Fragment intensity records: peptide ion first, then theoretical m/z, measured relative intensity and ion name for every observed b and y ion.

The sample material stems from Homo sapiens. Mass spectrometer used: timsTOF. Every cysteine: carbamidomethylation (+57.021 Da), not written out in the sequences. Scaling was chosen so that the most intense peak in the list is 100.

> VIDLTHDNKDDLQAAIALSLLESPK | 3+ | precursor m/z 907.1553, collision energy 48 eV
328.187, 22 "b3"
443.766, 100 "y8^2"
460.240, 68 "y4"
573.324, 60 "y5"
633.802, 56 "b11^2"
686.408, 33 "y6"
690.344, 9 "b12^2"
794.404, 49 "b7"
825.410, 30 "b15^2"
886.524, 58 "y8"
908.447, 77 "b8"
957.562, 45 "y9"
1070.646, 81 "y10"
1089.574, 63 "y20^2"
1141.683, 34 "y11"
1266.596, 54 "b11"

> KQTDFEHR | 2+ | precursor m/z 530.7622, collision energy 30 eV
257.161, 31 "b2"
312.178, 48 "y2"
358.208, 30 "b3"
441.220, 34 "y3"
473.235, 43 "b4"
588.289, 47 "y4"
620.304, 33 "b5"
703.316, 27 "y5"
804.363, 100 "y6"
886.405, 14 "b7"
932.422, 41 "y7"

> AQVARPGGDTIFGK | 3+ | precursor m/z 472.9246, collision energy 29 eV
200.103, 36 "b2"
351.203, 50 "y3"
369.195, 46 "y7^2"
446.232, 44 "y9^2"
524.283, 20 "y10^2"
559.801, 35 "y11^2"
565.334, 27 "y5"
609.336, 100 "y12^2"
737.383, 25 "y7"
794.404, 35 "y8"
852.432, 13 "b9"
891.457, 30 "y9"

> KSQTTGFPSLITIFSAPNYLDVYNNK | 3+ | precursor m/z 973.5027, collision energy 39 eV
538.262, 92 "y4"
603.310, 72 "b6"
620.304, 88 "y10^2"
631.343, 100 "b12^2"
699.338, 67 "y12^2"
1047.547, 51 "b10"
1160.631, 53 "b11"
1239.600, 62 "y10"

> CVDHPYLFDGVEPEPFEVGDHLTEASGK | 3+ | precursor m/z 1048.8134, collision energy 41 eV
491.246, 97 "y5"
512.192, 59 "b4"
652.292, 83 "b11^2"
716.814, 83 "b12^2"
743.862, 74 "y14^2"
856.910, 82 "y16^2"
921.431, 76 "y17^2"
1016.443, 82 "b17^2"
1056.990, 100 "y20^2"
1204.509, 14 "b10"

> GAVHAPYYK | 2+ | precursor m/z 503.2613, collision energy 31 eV
310.176, 56 "y2"
365.193, 22 "b4"
436.230, 51 "b5"
473.239, 26 "y3"
533.283, 22 "b6"
570.292, 100 "y4"
641.329, 28 "y5"
696.346, 43 "b7"
778.388, 83 "y6"
859.410, 18 "b8"
877.457, 25 "y7"

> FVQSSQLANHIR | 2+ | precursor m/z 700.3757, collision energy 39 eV
425.262, 78 "y3"
549.267, 100 "b5"
610.342, 31 "y5"
677.325, 64 "b6"
723.426, 36 "y6"
851.485, 22 "y7"
938.517, 58 "y8"
1025.549, 40 "y9"
1112.548, 41 "b10"
1153.607, 15 "y10"

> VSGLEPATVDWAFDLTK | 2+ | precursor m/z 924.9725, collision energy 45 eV
357.213, 100 "b4"
361.245, 48 "y3"
476.271, 50 "y4"
486.256, 90 "b5"
583.309, 37 "b6"
623.340, 45 "y5"
654.346, 37 "b7"
694.377, 30 "y6"
755.393, 68 "b8"
854.462, 47 "b9"
880.456, 70 "y7"
969.489, 86 "b10"
995.483, 30 "y8"
1094.552, 48 "y9"
1195.599, 39 "y10"
1266.636, 22 "y11"
1363.689, 91 "y12"
1492.732, 30 "y13"

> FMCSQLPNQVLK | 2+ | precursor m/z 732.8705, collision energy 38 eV
260.197, 14 "y2"
279.116, 19 "b2"
359.265, 11 "y3"
439.147, 21 "b3"
487.324, 20 "y4"
601.367, 13 "y5"
654.237, 22 "b5"
698.420, 100 "y6"
767.321, 14 "b6"
811.504, 29 "y7"
939.562, 16 "y8"
1026.594, 10 "y9"
1186.625, 8 "y10"

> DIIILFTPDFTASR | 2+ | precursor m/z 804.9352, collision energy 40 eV
342.202, 95 "b3"
455.286, 97 "b4"
793.384, 100 "y7"
1041.500, 46 "y9"
1154.584, 49 "y10"
1267.668, 55 "y11"

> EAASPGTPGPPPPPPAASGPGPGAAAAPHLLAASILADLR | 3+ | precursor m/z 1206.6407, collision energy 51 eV
359.156, 53 "b4"
456.209, 63 "b5"
614.278, 61 "b7"
711.331, 84 "b8"
730.933, 83 "y14^2"
768.352, 11 "b9"
865.405, 39 "b10"
929.541, 46 "y9"
962.458, 10 "b11"
991.563, 96 "y21^2"
1063.589, 44 "y23^2"
1231.679, 44 "y27^2"
1280.206, 100 "y28^2"
1389.821, 8 "y13"
1425.785, 32 "y31^2"
1502.822, 40 "y33^2"

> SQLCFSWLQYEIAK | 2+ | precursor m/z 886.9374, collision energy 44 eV
216.098, 100 "b2"
329.182, 27 "b3"
331.234, 97 "y3"
460.277, 91 "y4"
489.213, 48 "b4"
623.340, 71 "y5"
636.281, 57 "b5"
723.313, 12 "b6"
751.398, 53 "y6"
864.483, 49 "y7"
1022.476, 70 "b8"
1050.562, 51 "y8"
1137.594, 27 "y9"
1284.662, 49 "y10"

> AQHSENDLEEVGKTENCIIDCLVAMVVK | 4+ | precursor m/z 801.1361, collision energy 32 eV
345.250, 20 "y3"
460.259, 54 "y8^2"
512.720, 71 "b9^2"
517.772, 35 "y9^2"
547.327, 41 "y5"
574.314, 31 "y10^2"
577.241, 49 "b10^2"
626.776, 44 "b11^2"
646.396, 41 "y6"
655.286, 71 "b12^2"
759.480, 27 "y7"
782.306, 52 "b7"
834.379, 58 "b15^2"
891.400, 61 "b16^2"
919.510, 53 "y8"
971.416, 39 "b17^2"
975.496, 53 "y17^2"
1027.958, 100 "b18^2"
1034.537, 78 "y9"
1084.500, 56 "b19^2"
1089.552, 41 "y19^2"
1147.621, 26 "y10"
1153.476, 40 "b10"

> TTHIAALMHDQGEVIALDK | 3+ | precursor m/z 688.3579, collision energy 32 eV
262.140, 47 "y2"
340.162, 30 "b3"
375.224, 27 "y3"
453.246, 75 "b4"
544.285, 91 "y10^2"
546.269, 100 "b10^2"
559.345, 28 "y5"
595.320, 30 "b6"
658.413, 60 "y6"
703.330, 80 "b13^2"
708.404, 27 "b7"
734.877, 46 "y13^2"
770.395, 92 "y14^2"
787.456, 9 "y7"
805.914, 58 "y15^2"
809.406, 49 "b15^2"
839.444, 38 "b8"
844.477, 15 "y8"
862.456, 59 "y16^2"
930.985, 77 "y17^2"
958.980, 49 "b18^2"
972.536, 39 "y9"
1087.563, 13 "y10"
1219.589, 35 "b11"